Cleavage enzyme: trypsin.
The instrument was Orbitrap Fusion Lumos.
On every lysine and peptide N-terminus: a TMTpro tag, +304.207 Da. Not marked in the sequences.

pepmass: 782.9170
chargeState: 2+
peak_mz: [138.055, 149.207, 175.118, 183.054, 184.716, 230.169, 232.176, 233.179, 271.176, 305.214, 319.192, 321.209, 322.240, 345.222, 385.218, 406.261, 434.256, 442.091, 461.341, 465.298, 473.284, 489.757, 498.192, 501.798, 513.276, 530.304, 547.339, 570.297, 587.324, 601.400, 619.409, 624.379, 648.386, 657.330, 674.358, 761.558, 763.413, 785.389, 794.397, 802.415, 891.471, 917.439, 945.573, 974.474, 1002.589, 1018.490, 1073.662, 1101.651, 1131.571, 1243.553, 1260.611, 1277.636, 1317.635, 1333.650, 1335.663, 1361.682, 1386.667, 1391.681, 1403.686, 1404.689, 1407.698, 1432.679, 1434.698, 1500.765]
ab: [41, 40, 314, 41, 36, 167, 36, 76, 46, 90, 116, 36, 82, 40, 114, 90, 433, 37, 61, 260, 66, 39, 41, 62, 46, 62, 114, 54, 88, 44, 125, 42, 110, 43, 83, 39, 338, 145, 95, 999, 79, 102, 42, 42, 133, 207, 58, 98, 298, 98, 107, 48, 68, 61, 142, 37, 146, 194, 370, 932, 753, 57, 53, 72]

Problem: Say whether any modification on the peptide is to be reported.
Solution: No, there is none to report.

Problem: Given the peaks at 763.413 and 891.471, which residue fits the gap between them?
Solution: The gap amounts to 128.058; the matching residue is glutamine (Q) at residue mass 128.059.

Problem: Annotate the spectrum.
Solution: 802.415 [y_9+], 434.256 [b_1+], 763.413 [b_4+], 175.118 [y_1+], 1131.571 [y_12+], 1018.490 [y_11+], 785.389 [y_9-NH3+], 385.218 [y_4-NH3+], 547.339 [b_2+], 648.386 [b_3+], 1260.611 [b_11-NH3+], 917.439 [y_10+], 406.261 [a_1+], 305.214 [cleaved tag], 587.324 [y_7+], 674.358 [y_8+], 891.471 [b_5+], 473.284 [y_5+], 530.304 [y_6+], 570.297 [y_7-NH3+], 1277.636 [b_11+], 271.176 [y_2-NH3+], 513.276 [y_6-NH3+], 657.330 [y_8-NH3+], 345.222 [y_3+]

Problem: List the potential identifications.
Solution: EITDQSGGAGGLR (high, 99%)